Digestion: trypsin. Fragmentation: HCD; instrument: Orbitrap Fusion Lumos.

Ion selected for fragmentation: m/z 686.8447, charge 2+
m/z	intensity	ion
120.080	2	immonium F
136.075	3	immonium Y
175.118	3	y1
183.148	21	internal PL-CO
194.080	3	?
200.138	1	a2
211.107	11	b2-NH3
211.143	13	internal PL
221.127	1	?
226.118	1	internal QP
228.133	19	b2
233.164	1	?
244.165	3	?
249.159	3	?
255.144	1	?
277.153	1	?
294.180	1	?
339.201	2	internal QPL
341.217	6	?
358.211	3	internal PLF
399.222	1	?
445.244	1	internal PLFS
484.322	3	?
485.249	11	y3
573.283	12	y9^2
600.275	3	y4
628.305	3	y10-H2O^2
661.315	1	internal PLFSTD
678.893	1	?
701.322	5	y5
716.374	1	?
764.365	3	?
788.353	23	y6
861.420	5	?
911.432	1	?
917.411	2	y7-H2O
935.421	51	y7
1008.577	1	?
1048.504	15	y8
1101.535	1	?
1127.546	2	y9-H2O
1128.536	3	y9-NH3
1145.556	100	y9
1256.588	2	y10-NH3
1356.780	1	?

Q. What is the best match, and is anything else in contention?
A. VQPLFSTDFYR 99%

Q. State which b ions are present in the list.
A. b2.